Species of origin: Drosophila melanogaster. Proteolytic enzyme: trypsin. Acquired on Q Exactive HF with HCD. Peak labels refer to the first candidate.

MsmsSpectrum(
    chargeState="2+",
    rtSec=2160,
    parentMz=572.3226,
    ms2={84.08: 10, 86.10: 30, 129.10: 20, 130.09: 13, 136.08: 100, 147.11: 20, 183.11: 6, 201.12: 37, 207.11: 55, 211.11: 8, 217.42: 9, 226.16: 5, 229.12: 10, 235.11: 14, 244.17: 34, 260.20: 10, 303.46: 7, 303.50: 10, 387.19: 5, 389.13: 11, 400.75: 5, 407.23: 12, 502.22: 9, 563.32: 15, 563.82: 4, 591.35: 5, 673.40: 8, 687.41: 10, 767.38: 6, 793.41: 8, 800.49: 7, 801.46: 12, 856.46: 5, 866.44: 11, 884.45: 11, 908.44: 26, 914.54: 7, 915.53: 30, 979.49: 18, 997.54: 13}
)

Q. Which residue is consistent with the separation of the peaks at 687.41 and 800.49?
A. With a residue mass of 113.08, leucine or isoleucine (L/I) matches the gap of 113.08.

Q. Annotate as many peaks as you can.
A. y1 +K 147.11, y2 +L 260.20, y6 687.41, y7 +I 800.49, y7(2+) 400.75, y8 +D 915.53, b2 +EV 229.12, b8 884.45, b9 +L 997.54, y1-H2O 129.10, y1-NH3 130.09, b2-H2O 211.11, b7-H2O 767.38, b8-H2O 866.44, a2 201.12, precursor-H2O(2+) 563.32, precursor-NH3(2+) 563.82, immonium K-NH3 84.08, immonium L/I 86.10

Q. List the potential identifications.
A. EVDIDRGVLK, 0.99
Probably co-isolated: YADSDALYPK, 2+, precursor 571.77. Ions: b2 235.11, y2 244.17, y3 407.23, y5 591.35, y7 793.41, y8 908.44